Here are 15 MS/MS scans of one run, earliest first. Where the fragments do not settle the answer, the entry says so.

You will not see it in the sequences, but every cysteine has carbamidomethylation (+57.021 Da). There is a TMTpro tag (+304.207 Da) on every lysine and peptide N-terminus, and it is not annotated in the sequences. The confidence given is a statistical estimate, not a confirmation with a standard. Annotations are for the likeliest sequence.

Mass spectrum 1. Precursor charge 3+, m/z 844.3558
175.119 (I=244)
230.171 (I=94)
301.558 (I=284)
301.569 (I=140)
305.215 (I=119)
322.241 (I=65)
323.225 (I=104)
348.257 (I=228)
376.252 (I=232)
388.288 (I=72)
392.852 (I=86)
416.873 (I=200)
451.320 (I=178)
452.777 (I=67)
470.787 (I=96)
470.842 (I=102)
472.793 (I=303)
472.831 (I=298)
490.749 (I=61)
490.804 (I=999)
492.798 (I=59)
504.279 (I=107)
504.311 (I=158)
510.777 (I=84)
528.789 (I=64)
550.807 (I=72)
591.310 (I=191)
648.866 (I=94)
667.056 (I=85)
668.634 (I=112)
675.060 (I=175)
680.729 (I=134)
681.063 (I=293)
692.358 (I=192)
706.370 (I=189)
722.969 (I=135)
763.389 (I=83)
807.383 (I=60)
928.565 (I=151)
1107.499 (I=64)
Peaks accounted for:
- 175.119: y1 +R
- 504.279: y4 +SLE
- 591.310: y5 +S
- 692.358: y6 +T
- 807.383: y7 +D
- 376.252: b1 +A
- 504.311: b2 +Q
- 706.370: b4 +SN[Deamidated]
- 763.389: b5 +G
- 348.257: a1
- 305.215: intact tag
Proposed sequence: AQSN[Deamidated]GS[Phospho]GNGSDSEM[Oxidation]DTSSLER at M+1 (prob. 80%)
Neutral mass: 2530.046 Da (M+1 peak)

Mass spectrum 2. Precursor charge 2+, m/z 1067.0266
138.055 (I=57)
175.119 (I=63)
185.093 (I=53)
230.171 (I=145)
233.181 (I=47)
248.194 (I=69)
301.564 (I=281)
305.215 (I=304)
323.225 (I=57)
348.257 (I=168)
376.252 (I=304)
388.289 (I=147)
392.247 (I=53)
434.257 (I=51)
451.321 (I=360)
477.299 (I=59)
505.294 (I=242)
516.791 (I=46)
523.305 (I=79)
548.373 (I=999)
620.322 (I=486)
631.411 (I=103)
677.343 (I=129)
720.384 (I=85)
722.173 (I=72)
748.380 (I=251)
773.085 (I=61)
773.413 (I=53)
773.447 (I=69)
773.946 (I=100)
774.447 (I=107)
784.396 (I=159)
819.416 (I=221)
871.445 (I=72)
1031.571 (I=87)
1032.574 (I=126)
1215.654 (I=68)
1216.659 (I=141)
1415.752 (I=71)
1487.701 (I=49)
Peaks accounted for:
- 451.321: y1 +K
- 548.373: y2 +P
- 376.252: b1 +A
- 505.294: b2 +E
- 620.322: b3 +D
- 677.343: b4 +G
- 748.380: b5 +A
- 819.416: b6 +A
- 631.411: y3-H3PO4
- 1031.571: y7-H3PO4
- 1215.654: y9-H3PO4
- 348.257: a1
- 477.299: a2
- 720.384: a5
- 185.093: int(PS)
- 305.215: intact tag
- 1032.574: y7-H3PO4 isotope
- 1216.659: y9-H3PO4 isotope
Proposed sequence: AEDGAAPSPSSET[Phospho]PK at M+1 (prob. 85%); else AEDGAAPS[Phospho]PSSETPK at M+1 (prob. 5%); else AEDGAAPSPSS[Phospho]ETPK at M+1 (prob. 5%)
Mods: phosphorylation on T13
Calculated mass: 2131.0331 Da
Explained intensity: 69%
Taxon: Mus musculus
Neutral mass: 2132.039 Da (M+1 peak)

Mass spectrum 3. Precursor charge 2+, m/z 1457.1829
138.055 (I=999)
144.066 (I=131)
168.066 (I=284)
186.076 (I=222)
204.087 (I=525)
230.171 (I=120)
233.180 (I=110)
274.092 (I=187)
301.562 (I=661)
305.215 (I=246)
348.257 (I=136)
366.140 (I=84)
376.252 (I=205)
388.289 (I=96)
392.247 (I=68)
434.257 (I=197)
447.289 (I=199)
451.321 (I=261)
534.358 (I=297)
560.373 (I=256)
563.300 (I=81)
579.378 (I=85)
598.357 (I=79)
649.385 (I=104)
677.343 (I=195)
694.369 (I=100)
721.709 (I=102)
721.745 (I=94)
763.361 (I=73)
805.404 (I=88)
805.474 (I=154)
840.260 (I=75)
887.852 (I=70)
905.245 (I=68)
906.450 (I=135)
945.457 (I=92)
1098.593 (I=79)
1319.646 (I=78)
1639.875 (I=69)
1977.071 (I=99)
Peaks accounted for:
- 451.321: y1 +K
- 598.357: y2 +M[Oxidation]
- 434.257: b1 +E
- 563.300: b2 +E
- 677.343: b3 +N
- 805.404: b4 +Q
- 906.450: b5 +T
- 534.358: y2-CH4SO
- 649.385: y3-CH4SO
- 945.457: b6-H2O
- 305.215: intact tag
Proposed sequence: EENQTGPTTT[Phospho]PSDTQDLDM[Oxidation]K at M+1 (prob. 30%); else EENQTGPTTTPSDT[Phospho]QDLDM[Oxidation]K at M+1 (prob. 15%); else EENQTGPTTTPS[Phospho]DTQDLDM[Oxidation]K at M+1 (prob. 15%); else EENQTGPTT[Phospho]TPSDTQDLDM[Oxidation]K at M+1 (prob. 15%)
Neutral mass: 2912.351 Da (M+1 peak)

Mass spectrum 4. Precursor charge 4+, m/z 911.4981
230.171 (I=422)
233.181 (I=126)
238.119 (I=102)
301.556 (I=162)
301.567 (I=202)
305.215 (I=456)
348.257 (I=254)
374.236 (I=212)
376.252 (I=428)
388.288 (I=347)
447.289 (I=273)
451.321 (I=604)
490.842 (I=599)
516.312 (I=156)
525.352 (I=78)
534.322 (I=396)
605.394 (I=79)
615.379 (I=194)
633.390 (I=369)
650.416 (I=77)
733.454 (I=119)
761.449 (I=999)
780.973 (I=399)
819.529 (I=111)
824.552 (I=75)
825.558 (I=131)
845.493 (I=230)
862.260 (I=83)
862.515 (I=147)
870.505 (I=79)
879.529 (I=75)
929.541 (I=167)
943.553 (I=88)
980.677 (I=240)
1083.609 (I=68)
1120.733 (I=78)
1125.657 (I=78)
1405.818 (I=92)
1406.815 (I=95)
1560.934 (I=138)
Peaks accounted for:
- 451.321: y1 +K
- 980.677: y3 +PK
- 490.842: y3++
- 376.252: b1 +A
- 447.289: b2 +A
- 534.322: b3 +S
- 633.390: b4 +V
- 761.449: b5 +Q
- 929.541: b7 +PA
- 525.352: y4-H3PO4++
- 1120.733: y5-H3PO4
- 1560.934: y9-H3PO4
- 780.973: y9-H3PO4++
- 516.312: b3-H2O
- 615.379: b4-H2O
- 1083.609: b9-H2O
- 845.493: b12-H3PO4++
- 943.553: b14-H3PO4++
- 348.257: a1
- 605.394: a4
- 733.454: a5
- 305.215: intact tag
Proposed sequence: AASVQPATASKS[Phospho]PVPSQQAS[Phospho]PKK at M+1 (prob. 70%); else AASVQPATAS[Phospho]KSPVPSQQAS[Phospho]PKK at M+1 (prob. 15%); else AASVQPAT[Phospho]ASKSPVPSQQAS[Phospho]PKK at M+1 (prob. 15%)
Taxon: Mus musculus
Neutral mass: 3641.963 Da (M+1 peak)

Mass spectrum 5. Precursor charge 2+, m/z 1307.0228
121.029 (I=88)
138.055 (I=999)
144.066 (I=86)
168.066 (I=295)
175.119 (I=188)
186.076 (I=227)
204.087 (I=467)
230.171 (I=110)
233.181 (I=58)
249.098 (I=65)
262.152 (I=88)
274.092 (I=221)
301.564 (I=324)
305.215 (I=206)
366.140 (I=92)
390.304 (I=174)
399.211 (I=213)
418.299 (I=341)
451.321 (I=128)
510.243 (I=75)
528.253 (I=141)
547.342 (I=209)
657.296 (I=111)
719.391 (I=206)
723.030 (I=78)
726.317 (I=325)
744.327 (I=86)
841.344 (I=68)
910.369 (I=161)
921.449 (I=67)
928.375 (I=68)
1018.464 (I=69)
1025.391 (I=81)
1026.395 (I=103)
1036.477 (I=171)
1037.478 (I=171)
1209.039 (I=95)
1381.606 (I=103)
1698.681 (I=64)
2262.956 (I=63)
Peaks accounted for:
- 175.119: y1 +R
- 262.152: y2 +S
- 399.211: y3 +H
- 528.253: y4 +E
- 657.296: y5 +E
- 418.299: b1 +L
- 547.342: b2 +E
- 719.391: b4 +GD
- 921.449: b6 +SD
- 1036.477: b7 +D
- 510.243: y4-H2O
- 726.317: y6-H3PO4
- 841.344: y7-H3PO4
- 1018.464: b7-H2O
- 390.304: a1
- 305.215: intact tag
- 1037.478: b7 isotope
Proposed sequence: LEGDSDDLLEDS[Phospho]DS[Phospho]EEHSR at M+1 (prob. 90%); else LEGDS[Phospho]DDLLEDSDS[Phospho]EEHSR at M+1 (prob. 5%)
Mods: phosphorylation on S12 and phosphorylation on S14
Calculated mass: 2611.0173 Da
Explained intensity: 41%
Taxon: Mus musculus
Neutral mass: 2612.031 Da (M+1 peak)

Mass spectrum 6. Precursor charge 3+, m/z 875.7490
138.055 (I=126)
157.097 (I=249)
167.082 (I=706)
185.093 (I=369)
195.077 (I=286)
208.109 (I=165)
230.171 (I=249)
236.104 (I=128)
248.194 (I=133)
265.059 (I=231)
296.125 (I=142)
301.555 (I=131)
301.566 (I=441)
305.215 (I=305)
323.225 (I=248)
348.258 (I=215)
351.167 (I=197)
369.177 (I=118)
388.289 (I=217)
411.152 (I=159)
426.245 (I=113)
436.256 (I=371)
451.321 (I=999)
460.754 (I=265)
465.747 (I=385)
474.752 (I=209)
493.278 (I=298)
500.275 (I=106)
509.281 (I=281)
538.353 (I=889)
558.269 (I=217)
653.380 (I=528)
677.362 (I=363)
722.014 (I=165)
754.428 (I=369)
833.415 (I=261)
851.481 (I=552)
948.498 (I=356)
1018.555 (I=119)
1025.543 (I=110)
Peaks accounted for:
- 451.321: y1 +K
- 538.353: y2 +S
- 653.380: y3 +D
- 754.428: y4 +T
- 851.481: y5 +P
- 426.245: y5++
- 558.269: y7++ +PS[Phospho]
- 436.256: b1 +M
- 493.278: b2 +G
- 677.362: b4 +PS
- 460.754: y6-H3PO4++
- 509.281: y7-H3PO4++
- 833.415: b6-H3PO4
- 157.097: int(PS-CO)
- 167.082: int(PS-H2O)
- 185.093: int(PS)
- 265.059: int(S[Phospho]P)
- 369.177: int(PSPS)
- 305.215: intact tag
Proposed sequence: MGPSSS[Phospho]PIPSPSPS[Phospho]PTDSK at M+1 (prob. 70%); else MGPSS[Phospho]SPIPSPSPS[Phospho]PTDSK at M+1 (prob. 10%); else MGPSSSPIPS[Phospho]PSPS[Phospho]PTDSK at M+1 (prob. 10%); else MGPSSSPIPSPS[Phospho]PS[Phospho]PTDSK at M+1 (prob. 5%)
Taxon: Mus musculus
Neutral mass: 2624.225 Da (M+1 peak)

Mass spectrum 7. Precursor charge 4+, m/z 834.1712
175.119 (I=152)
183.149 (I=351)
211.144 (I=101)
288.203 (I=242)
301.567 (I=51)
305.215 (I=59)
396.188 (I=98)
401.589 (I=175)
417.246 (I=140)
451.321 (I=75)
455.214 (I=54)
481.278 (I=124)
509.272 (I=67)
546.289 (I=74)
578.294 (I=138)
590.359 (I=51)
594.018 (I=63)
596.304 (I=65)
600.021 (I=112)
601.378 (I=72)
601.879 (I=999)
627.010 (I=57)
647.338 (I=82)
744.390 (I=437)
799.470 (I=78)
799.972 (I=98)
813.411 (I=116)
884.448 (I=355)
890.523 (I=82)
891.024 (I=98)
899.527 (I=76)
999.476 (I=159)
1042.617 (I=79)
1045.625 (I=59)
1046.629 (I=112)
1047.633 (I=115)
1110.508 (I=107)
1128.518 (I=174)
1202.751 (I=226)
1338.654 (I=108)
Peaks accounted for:
- 175.119: y1 +R
- 288.203: y2 +L
- 417.246: y3 +E
- 546.289: y4 +E
- 647.338: y5 +T
- 744.390: y6 +P
- 590.359: b2 +ER
- 813.411: y7-H3PO4
- 884.448: y8-H3PO4
- 999.476: y9-H3PO4
- 1128.518: y10-H3PO4
- 1338.654: y12-H3PO4
- 1202.751: b5-H3PO4
- 601.879: b5-H3PO4++
- 799.470: b9-H3PO4++
- 899.527: b11-H3PO4++
- 183.149: int(PI-CO)
- 211.144: int(PI)
- 396.188: int(PPSN)
- 455.214: int(PIED)
- 509.272: int(PPSNL)
- 596.304: int(PPSNLS)
- 305.215: intact tag
- 799.972: b9-H3PO4++ isotope
Proposed sequence: ERPKT[Phospho]PPSNLSPIEDAS[Phospho]PTEELR at M+2 (prob. 98%)
Mods: phosphorylation on T5 and phosphorylation on S17
Calculated mass: 3330.6395 Da
Explained intensity: 74%
Taxon: Mus musculus
Neutral mass: 3332.656 Da (M+2 peak)

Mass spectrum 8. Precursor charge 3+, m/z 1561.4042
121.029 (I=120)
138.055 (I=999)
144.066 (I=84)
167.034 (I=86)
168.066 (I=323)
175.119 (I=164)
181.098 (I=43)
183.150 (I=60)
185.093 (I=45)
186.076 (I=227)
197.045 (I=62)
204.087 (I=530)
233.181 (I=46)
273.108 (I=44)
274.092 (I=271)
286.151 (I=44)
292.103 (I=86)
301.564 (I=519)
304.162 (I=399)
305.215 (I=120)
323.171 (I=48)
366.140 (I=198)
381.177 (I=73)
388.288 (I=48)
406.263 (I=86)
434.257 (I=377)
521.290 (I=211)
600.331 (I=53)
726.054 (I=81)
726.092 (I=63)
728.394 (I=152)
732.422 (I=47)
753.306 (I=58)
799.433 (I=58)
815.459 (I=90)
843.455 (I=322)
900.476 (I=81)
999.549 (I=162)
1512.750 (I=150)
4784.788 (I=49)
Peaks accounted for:
- 175.119: y1 +R
- 304.162: y2 +E
- 728.394: y6
- 799.433: y7 +A
- 900.476: y8 +T
- 999.549: y9 +V
- 1512.750: y14
- 434.257: b1 +E
- 521.290: b2 +S
- 843.455: b5 +PPQ
- 286.151: y2-H2O
- 600.331: b3-H2O
- 406.263: a1
- 815.459: a5
- 323.171: int(PPQ)
- 381.177: int(PPAD)
- 305.215: intact tag
Proposed sequence: ESPPQPPADDGAEEPGSETSDAKST[Phospho]PTAEDVTAPLVDER at M+1 (prob. 45%); else ESPPQPPADDGAEEPGSETS[Phospho]DAKSTPTAEDVTAPLVDER at M+1 (prob. 10%); else ESPPQPPADDGAEEPGSETSDAKS[Phospho]TPTAEDVTAPLVDER at M+1 (prob. 10%); else ESPPQPPADDGAEEPGS[Phospho]ETSDAKSTPTAEDVTAPLVDER at M+1 (prob. 10%)
Neutral mass: 4681.191 Da (M+1 peak)

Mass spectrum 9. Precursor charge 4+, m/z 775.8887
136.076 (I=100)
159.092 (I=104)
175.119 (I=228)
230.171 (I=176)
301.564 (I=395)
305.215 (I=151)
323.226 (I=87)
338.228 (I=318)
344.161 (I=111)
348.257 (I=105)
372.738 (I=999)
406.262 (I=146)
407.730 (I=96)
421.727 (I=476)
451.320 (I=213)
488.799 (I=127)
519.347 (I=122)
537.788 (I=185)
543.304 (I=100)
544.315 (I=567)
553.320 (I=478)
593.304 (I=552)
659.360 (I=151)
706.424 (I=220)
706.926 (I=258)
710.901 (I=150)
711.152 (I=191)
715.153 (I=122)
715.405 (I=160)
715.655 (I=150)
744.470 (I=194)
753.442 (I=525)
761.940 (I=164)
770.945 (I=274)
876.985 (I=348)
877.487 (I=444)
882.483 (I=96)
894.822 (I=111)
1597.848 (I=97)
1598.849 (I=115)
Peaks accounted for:
- 175.119: y1 +R
- 406.262: b1 +T
- 519.347: b2 +I
- 338.228: b3++ +R
- 421.727: b4++ +S[Phospho]
- 543.304: y4-CH4SO
- 753.442: y6-CH4SO
- 882.483: y7-CH4SO
- 744.470: b4-H3PO4
- 372.738: b4-H3PO4++
- 593.304: b7-H3PO4++
- 136.076: Imm-Y
- 159.092: Imm-W
- 305.215: intact tag
Proposed sequence: TIRS[Phospho]PYT[Phospho]PDEPKEPIWVM[Oxidation]R at M+1 (prob. 80%); else TIRS[Phospho]PY[Phospho]TPDEPKEPIWVM[Oxidation]R at M+1 (prob. 5%)
Taxon: Mus musculus
Neutral mass: 3099.526 Da (M+1 peak)

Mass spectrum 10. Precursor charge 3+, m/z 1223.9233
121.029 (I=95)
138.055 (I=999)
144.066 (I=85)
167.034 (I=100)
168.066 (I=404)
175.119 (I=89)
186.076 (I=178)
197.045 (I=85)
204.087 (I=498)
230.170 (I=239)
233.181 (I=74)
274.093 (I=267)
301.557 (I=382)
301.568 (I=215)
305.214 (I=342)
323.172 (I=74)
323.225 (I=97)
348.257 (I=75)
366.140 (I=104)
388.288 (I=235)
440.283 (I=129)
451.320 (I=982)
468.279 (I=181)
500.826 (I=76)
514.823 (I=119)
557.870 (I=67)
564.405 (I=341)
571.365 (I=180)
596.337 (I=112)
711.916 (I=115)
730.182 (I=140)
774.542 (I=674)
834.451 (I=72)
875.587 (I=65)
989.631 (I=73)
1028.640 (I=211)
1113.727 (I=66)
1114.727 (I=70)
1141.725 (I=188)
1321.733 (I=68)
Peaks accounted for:
- 451.320: y1 +K
- 564.405: y2 +L
- 774.542: y4 +PL
- 875.587: y5 +T
- 989.631: y6 +N
- 468.279: b1 +Y
- 596.337: b2 +Q
- 1028.640: b3 +K
- 514.823: b3++
- 1141.725: b4 +L
- 571.365: b4++
- 711.916: b7-H3PO4++
- 440.283: a1
- 1113.727: a4
- 305.214: intact tag
- 1114.727: a4 isotope
Proposed sequence: YQKLPS[Phospho]DEDESGTEES[Phospho]DNTPLLK at M+2 (prob. 45%); else YQKLPS[Phospho]DEDES[Phospho]GTEESDNTPLLK at M+2 (prob. 20%); else YQKLPS[Phospho]DEDESGT[Phospho]EESDNTPLLK at M+2 (prob. 15%)
Neutral mass: 3668.748 Da (M+2 peak)

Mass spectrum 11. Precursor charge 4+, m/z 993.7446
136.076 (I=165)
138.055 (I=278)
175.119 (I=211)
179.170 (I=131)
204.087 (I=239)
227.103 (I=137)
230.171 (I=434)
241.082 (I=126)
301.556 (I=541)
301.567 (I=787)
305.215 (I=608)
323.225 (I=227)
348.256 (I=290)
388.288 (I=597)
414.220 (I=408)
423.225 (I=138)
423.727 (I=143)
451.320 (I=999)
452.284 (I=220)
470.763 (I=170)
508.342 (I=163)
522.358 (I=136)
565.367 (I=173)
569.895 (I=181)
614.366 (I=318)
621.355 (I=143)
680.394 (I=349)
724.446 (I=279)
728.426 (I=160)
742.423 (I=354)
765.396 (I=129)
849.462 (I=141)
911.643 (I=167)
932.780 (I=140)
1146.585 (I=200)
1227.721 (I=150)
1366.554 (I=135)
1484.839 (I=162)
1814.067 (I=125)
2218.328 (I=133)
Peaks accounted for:
- 451.320: y1 +K
- 569.895: y5++
- 452.284: b1 +F
- 565.367: b2 +I
- 680.394: b3 +D
- 1227.721: b5 +KD
- 614.366: b5++
- 742.423: b7++ +QQ
- 305.215: intact tag
Proposed sequence: FIDKDQQPS[Phospho]GS[Phospho]EGEDDDAEAALKK at M+2 (prob. 85%)
Mods: phosphorylation on S9 and phosphorylation on S11
Calculated mass: 3968.9440 Da
Explained intensity: 32%
Taxon: Mus musculus
Neutral mass: 3970.949 Da (M+2 peak)

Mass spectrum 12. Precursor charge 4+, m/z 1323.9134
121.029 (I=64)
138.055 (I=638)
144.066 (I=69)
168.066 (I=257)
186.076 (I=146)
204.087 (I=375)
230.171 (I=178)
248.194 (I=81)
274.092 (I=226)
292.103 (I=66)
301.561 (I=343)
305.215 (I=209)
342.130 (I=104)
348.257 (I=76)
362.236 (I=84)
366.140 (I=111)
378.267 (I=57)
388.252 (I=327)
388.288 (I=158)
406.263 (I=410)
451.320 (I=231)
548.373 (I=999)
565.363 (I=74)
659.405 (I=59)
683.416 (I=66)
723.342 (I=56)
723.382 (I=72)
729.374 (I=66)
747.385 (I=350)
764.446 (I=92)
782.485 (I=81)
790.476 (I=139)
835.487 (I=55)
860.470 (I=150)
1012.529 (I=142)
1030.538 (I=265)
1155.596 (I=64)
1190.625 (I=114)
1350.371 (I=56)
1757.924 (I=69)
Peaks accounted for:
- 451.320: y1 +K
- 548.373: y2 +P
- 764.446: y4 +SE
- 835.487: y5 +A
- 1190.625: y8 +PEE
- 406.263: b1 +T
- 747.385: b4 +PED
- 860.470: b5 +I
- 659.405: y3-H2O
- 729.374: b4-H2O
- 1030.538: b7-H3PO4
- 378.267: a1
- 342.130: int(PED)
- 305.215: intact tag
Proposed sequence: TPEDIST[Phospho]PPEGTKPCLQTPVTSERGS[Phospho]PIVQEPEEASEPK at M+2 (prob. 15%); else TPEDIST[Phospho]PPEGTKPCLQT[Phospho]PVTSERGSPIVQEPEEASEPK at M+2 (prob. 10%); else TPEDIS[Phospho]TPPEGTKPCLQTPVTSERGS[Phospho]PIVQEPEEASEPK at M+2 (prob. 10%); else TPEDIS[Phospho]TPPEGTKPCLQT[Phospho]PVTSERGSPIVQEPEEASEPK at M+2 (prob. 5%)
Neutral mass: 5291.624 Da (M+2 peak)

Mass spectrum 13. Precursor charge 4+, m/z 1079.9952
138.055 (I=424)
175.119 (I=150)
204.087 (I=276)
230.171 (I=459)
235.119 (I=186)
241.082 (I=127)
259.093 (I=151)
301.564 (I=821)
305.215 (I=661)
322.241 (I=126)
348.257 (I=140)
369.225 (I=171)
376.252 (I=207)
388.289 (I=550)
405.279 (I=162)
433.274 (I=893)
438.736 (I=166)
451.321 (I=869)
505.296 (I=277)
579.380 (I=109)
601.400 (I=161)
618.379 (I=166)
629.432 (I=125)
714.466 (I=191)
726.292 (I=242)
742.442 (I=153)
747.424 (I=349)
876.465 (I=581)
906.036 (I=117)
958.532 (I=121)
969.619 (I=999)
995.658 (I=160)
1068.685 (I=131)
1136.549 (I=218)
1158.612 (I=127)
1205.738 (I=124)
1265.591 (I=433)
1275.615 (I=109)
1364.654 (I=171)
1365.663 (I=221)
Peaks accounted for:
- 451.321: y1 +K
- 579.380: y2 +Q
- 742.442: y3 +Y
- 376.252: b1 +A
- 505.296: b2 +E
- 618.379: b3 +L
- 747.424: b4 +E
- 876.465: b5 +E
- 1136.549: b7 +ME
- 1265.591: b8 +E
- 1364.654: b9 +V
- 958.532: y5-H3PO4
- 1158.612: y7-H3PO4
- 348.257: a1
- 305.215: intact tag
- 1365.663: b9 isotope
Proposed sequence: AELEEMEEVHPS[Phospho]DEEEEETKAES[Phospho]FYQK at M+2 (prob. 75%); else AELEEMEEVHPSDEEEEET[Phospho]KAES[Phospho]FYQK at M+2 (prob. 20%)
Taxon: Mus musculus
Neutral mass: 4315.952 Da (M+2 peak)

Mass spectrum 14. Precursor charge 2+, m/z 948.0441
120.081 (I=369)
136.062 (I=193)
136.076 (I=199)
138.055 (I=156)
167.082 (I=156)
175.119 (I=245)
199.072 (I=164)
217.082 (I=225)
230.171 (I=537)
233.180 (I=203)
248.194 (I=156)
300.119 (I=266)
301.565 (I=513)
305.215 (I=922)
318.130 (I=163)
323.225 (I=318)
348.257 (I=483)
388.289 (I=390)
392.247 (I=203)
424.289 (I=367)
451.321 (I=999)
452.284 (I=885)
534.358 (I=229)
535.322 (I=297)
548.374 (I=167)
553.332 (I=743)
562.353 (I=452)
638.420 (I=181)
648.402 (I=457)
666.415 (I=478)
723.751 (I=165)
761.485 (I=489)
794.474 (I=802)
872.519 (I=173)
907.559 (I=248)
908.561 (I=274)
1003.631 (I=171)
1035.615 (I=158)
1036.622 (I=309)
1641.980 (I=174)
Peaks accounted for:
- 451.321: y1 +K
- 452.284: b1 +F
- 553.332: b2 +T
- 666.415: b3 +I
- 794.474: b4 +Q
- 907.559: b5 +L
- 1035.615: b6 +Q
- 562.353: y2-NH3
- 761.485: y4-H3PO4
- 535.322: b2-H2O
- 648.402: b3-H2O
- 424.289: a1
- 638.420: a3
- 120.081: Imm-F
- 305.215: intact tag
- 908.561: b5 isotope
- 1036.622: b6 isotope
Proposed sequence: FTIQLQLS[Phospho]QK at M+1 (prob. 99%)
Mods: phosphorylation on S8
Calculated mass: 1893.0622 Da
Explained intensity: 60%
Taxon: Mus musculus
Neutral mass: 1894.074 Da (M+1 peak)

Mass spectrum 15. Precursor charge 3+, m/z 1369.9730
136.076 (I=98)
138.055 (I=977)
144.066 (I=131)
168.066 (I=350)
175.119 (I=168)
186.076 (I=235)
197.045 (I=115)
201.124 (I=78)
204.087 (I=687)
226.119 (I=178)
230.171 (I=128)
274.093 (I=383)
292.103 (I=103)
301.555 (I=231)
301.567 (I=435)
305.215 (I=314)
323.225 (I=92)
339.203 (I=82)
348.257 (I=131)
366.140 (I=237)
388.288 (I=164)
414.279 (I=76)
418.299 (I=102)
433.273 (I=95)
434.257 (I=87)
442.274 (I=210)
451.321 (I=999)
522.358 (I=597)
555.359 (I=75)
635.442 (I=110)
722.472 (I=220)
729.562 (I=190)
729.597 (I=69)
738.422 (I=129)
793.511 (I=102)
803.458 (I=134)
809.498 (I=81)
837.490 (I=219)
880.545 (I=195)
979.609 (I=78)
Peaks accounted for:
- 451.321: y1 +K
- 522.358: y2 +A
- 635.442: y3 +L
- 722.472: y4 +S
- 793.511: y5 +A
- 880.545: y6 +S
- 979.609: y7 +V
- 442.274: b1 +H
- 555.359: b2 +L
- 738.422: b4-H3PO4
- 837.490: b5-H3PO4
- 414.279: a1
- 339.203: int(PQL)
- 305.215: intact tag
Proposed sequence: HLS[Phospho]NVS[Phospho]STGSIDM[Oxidation]VDS[Phospho]PQLATLADEVSASLAK (prob. 10%); else HLS[Phospho]NVSS[Phospho]TGSIDM[Oxidation]VDS[Phospho]PQLATLADEVSASLAK (prob. 10%); else HLS[Phospho]NVSSTGSIDM[Oxidation]VDS[Phospho]PQLAT[Phospho]LADEVSASLAK (prob. 10%); else HLS[Phospho]NVSSTGS[Phospho]IDM[Oxidation]VDS[Phospho]PQLATLADEVSASLAK (prob. 10%)
Neutral mass: 4106.897 Da

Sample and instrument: Sample origin: Mus musculus. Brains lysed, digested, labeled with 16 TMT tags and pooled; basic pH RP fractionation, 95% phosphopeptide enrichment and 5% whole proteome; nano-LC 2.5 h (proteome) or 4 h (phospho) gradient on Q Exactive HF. The sample: material: brain. Proteolysis: trypsin. Which instrument and fragmentation? Q Exactive HF and HCD.